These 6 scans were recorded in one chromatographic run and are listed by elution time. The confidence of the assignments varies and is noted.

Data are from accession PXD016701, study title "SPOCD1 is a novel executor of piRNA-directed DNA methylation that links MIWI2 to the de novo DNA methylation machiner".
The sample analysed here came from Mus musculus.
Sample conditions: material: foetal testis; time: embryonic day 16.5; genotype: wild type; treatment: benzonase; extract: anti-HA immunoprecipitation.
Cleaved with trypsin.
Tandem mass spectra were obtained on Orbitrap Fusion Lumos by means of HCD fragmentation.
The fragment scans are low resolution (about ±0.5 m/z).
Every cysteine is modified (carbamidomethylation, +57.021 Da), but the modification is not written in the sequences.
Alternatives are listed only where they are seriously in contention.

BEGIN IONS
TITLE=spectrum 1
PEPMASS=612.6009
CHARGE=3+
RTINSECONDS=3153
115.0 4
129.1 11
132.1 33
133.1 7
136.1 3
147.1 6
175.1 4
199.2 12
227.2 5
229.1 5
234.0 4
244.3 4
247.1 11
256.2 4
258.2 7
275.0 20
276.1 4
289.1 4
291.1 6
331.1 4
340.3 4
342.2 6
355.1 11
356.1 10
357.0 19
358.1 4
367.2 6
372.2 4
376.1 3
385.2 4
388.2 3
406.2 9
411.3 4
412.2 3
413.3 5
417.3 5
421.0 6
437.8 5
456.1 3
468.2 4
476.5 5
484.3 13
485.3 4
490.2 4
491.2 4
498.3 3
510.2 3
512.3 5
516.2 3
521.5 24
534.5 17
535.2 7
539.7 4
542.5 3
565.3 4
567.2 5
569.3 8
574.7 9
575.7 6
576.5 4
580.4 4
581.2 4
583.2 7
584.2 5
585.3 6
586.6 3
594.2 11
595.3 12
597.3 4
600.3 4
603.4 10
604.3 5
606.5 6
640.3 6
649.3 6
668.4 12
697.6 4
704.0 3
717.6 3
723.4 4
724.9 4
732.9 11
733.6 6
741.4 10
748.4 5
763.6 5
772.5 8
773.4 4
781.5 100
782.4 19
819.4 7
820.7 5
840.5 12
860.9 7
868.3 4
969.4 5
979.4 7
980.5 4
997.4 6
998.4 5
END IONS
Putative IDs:
  NCPEDAAVCAVDKN(deam)GSK: high
Chemical formula: C72H118N22O30S2
Calculated monoisotopic mass: 1834.7826 Da
Protein: Cation-independent mannose-6-phosphate receptor (Igf2r, Q07113)
Observed mass: 1834.781 Da
Assigned peaks: 147.1 (y(1)), 291.1 (y(3)), 406.2 (y(4)), 534.5 (y(5)), 649.3 (y(6)), 748.4 (y(7)), 819.4 (y(8)), 979.4 (y(9)), 668.4 (y(13) 2+), 732.9 (y(14) 2+), 781.5 (y(15) 2+), 521.5 (y(15) 3+), 574.7 (y(16) 3+), 275.0 (b(2)), 372.2 (b(3)), 594.2 (b(11) 2+), 129.1 (y(1)-H2O), 772.5 (y(15)-H2O 2+), 355.1 (b(3)-NH3), 484.3 (b(4)-NH3), 741.4 (b(7)-NH3), 247.1 (a(2)), 485.3 (b(4)-NH3 M+1), 980.5 (y(9) M+1)

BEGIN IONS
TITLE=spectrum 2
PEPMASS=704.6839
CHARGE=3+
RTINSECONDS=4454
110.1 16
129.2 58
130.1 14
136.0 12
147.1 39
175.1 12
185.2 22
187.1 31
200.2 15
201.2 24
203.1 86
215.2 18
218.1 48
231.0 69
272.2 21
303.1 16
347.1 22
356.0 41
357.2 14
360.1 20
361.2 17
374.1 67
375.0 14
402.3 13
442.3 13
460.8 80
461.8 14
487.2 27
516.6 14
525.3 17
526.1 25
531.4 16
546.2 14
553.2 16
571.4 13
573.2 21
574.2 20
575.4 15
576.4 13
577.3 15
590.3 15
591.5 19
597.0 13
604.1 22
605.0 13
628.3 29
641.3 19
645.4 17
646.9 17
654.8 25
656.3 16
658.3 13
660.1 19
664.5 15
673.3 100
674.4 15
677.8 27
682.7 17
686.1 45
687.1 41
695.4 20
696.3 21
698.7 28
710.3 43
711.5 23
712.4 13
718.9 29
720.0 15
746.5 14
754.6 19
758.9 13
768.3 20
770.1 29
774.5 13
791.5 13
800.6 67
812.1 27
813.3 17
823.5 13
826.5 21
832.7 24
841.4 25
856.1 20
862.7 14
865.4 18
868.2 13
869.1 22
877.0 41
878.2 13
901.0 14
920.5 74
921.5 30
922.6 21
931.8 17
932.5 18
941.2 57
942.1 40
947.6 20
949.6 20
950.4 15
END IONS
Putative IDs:
  TEEEDAKCVEPLHILEAK at M+1: high
Chemical formula: C90H147N23O33S
Calculated monoisotopic mass: 2110.0252 Da
Protein: Potassium channel tetramerisation domain containing 14 (Kctd14, A0A0U1RNG7)
Observed mass: 2111.030 Da (M+1 peak)
Assigned peaks: 147.1 (y(1)), 218.1 (y(2)), 347.1 (y(3)), 573.2 (y(5)), 710.3 (y(6)), 823.5 (y(7)), 920.5 (y(8)), 460.8 (y(8) 2+), 525.3 (y(9) 2+), 654.8 (y(11) 2+), 718.9 (y(12) 2+), 754.6 (y(13) 2+), 812.1 (y(14) 2+), 877.0 (y(15) 2+), 941.2 (y(16) 2+), 231.0 (b(2)), 360.1 (b(3)), 402.3 (b(7) 2+), 826.5 (b(14) 2+), 947.6 (b(16) 2+), 203.1 (a(2)), 110.1 (imm H), 921.5 (y(8) M+1)

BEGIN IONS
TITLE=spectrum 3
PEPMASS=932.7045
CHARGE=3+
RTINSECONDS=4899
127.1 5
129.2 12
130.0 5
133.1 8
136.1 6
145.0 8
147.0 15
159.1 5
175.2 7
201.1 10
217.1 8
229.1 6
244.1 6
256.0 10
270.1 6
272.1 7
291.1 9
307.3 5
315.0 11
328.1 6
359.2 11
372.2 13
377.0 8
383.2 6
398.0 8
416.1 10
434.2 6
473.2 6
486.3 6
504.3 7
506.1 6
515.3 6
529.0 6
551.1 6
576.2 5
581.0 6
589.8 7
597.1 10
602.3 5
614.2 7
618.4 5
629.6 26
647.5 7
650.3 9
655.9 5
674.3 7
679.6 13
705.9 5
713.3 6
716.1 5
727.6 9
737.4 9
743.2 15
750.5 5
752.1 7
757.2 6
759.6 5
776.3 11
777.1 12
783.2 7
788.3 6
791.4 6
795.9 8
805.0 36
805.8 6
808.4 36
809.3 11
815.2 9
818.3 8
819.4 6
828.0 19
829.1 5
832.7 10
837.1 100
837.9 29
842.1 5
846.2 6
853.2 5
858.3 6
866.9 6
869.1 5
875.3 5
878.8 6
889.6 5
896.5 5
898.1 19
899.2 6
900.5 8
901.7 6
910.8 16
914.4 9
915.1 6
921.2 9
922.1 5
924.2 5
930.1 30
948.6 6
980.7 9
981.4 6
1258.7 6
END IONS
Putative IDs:
  GSECSEWTWGPCTPSSKDCGM(ox)GFR at M+1: high
Chemical formula: C115H167N33O41S4
Calculated monoisotopic mass: 2794.0880 Da
Protein: Midkine (Mdk, P12025)
Observed mass: 2795.092 Da (M+1 peak)
Assigned peaks: 175.2 (y(1)), 743.2 (y(6)), 372.2 (y(6) 2+), 858.3 (y(7)), 629.6 (y(11) 2+), 679.6 (y(12) 2+), 808.4 (y(14) 2+), 837.1 (y(15) 2+), 930.1 (y(16) 2+), 980.7 (y(17) 2+), 145.0 (b(2)), 434.2 (b(4)), 650.3 (b(6)), 828.0 (y(15)-H2O 2+), 127.1 (b(2)-H2O), 256.0 (b(3)-H2O), 416.1 (b(4)-H2O), 159.1 (imm W)

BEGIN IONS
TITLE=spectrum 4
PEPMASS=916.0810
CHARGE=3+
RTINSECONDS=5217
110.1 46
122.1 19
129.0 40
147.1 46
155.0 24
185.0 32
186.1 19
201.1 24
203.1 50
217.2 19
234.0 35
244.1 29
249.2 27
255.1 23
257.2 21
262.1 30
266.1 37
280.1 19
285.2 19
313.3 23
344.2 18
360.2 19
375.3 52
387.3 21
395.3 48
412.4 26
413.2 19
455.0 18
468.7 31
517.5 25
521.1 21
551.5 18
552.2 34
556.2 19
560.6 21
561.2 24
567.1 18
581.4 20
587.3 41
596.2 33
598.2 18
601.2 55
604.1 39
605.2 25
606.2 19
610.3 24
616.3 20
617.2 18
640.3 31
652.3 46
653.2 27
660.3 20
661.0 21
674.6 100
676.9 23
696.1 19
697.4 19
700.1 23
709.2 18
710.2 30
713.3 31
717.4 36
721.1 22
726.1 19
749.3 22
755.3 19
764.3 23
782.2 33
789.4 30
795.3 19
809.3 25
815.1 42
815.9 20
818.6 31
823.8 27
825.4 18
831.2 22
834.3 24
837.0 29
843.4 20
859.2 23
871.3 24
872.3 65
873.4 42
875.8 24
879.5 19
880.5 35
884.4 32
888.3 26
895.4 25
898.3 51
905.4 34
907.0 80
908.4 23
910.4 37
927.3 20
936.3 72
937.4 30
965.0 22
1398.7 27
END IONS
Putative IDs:
  HQGSELHFPSVQ(deam)PSDAGVYICTCR: medium
  HQGSELHFPSVQPSDAGVYICTCR at M+1: very low
Protein: Basement membrane-specific heparan sulfate proteoglycan core protein (Hspg2, Q05793)
Observed mass: 2745.221 Da
Assigned peaks, assuming the first: 596.2 (y(4)), 709.2 (y(5)), 872.3 (y(6)), 1398.7 (y(12)), 700.1 (y(12) 2+), 764.3 (y(13) 2+), 266.1 (b(2)), 652.3 (b(6)), 789.4 (b(7)), 395.3 (b(7) 2+), 936.3 (b(8)), 468.7 (b(8) 2+), 517.5 (b(9) 2+), 610.3 (b(11) 2+), 888.3 (b(17) 2+), 521.1 (b(5)-H2O), 879.5 (b(17)-H2O 2+), 908.4 (a(8)), 910.4 (prec-H2O 3+), 110.1 (imm H), 873.4 (y(6) M+1), 937.4 (b(8) M+1)

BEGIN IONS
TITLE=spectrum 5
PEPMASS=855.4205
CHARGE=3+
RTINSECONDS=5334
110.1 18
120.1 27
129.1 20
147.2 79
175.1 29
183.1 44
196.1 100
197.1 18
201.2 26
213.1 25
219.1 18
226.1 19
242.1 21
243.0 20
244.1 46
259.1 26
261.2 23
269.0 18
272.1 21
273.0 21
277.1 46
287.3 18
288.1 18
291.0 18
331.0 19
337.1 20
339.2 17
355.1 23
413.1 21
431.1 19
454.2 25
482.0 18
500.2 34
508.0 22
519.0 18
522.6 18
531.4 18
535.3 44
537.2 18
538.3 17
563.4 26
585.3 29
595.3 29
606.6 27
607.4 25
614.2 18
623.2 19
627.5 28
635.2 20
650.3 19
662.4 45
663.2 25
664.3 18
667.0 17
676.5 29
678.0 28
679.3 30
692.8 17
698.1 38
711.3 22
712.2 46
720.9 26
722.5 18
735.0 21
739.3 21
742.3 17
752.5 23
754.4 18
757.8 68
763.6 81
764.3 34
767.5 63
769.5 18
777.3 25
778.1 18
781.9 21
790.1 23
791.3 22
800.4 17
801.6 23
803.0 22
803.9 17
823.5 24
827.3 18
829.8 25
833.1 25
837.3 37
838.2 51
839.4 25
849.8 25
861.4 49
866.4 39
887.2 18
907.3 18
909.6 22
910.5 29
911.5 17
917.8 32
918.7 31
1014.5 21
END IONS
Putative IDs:
  EM(ox)PGSLVNGLQPLPAHQEN(deam)GFSPK: high
Chemical formula: C112H174N30O37S
Calculated monoisotopic mass: 2563.2377 Da
Protein: MAP7 domain-containing protein 1 (Map7d1, A2AJI0)
Observed mass: 2563.240 Da
Assigned peaks: 147.2 (y(1)), 244.1 (y(2)), 331.0 (y(3)), 535.3 (y(5)), 650.3 (y(6)), 907.3 (y(8)), 861.4 (y(16) 2+), 917.8 (y(17) 2+), 763.6 (y(22) 3+), 277.1 (b(2)), 431.1 (b(4)), 1014.5 (b(10)), 829.8 (b(16) 2+), 129.1 (y(1)-H2O), 500.2 (b(5)-H2O), 712.2 (y(13) 2+ or y(20) 3+), 110.1 (imm H), 120.1 (imm F)

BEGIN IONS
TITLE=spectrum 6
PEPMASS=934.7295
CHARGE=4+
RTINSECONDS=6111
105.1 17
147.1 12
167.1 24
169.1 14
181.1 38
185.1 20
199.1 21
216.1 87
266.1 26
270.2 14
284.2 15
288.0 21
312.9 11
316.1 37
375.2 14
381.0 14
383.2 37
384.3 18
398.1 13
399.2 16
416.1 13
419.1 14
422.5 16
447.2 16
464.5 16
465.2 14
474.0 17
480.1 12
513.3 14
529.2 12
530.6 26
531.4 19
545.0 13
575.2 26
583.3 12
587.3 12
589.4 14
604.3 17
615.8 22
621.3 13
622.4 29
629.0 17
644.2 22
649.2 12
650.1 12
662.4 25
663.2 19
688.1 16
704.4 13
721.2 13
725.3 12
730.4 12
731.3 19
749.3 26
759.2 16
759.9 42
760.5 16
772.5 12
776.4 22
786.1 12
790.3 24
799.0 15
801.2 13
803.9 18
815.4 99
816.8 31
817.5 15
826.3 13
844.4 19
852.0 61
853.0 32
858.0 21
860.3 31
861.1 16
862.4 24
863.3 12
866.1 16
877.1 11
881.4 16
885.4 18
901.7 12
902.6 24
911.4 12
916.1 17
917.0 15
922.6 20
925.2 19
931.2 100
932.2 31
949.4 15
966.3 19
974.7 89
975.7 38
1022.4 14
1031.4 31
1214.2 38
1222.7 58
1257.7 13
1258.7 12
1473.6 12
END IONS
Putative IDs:
  SQPAFMQSSLSQPSVVLSGTAIHNFPAVQHQELAK at M+1: fairly high
Chemical formula: C165H260N46O51S
Calculated monoisotopic mass: 3733.8886 Da
Protein: Protein PRRC2C (Prrc2c, Q3TLH4)
Observed mass: 3734.889 Da (M+1 peak)
Assigned peaks: 147.1 (y(1)), 725.3 (y(6)), 759.9 (y(13) 2+), 816.8 (y(14) 2+), 902.6 (y(16) 2+), 931.2 (y(17) 2+), 974.7 (y(18) 2+), 1031.4 (y(19) 2+), 815.4 (y(23) 3+), 858.0 (y(24) 3+), 1473.6 (y(28) 2+), 216.1 (b(2)), 662.4 (b(6)), 790.3 (b(7)), 199.1 (b(2)-NH3), 513.3 (b(5)-H2O), 860.3 (b(8)-NH3), 644.2 (b(6)-H2O or y(18)-H2O 3+), 852.0 (y(15) 2+ or y(24)-H2O 3+)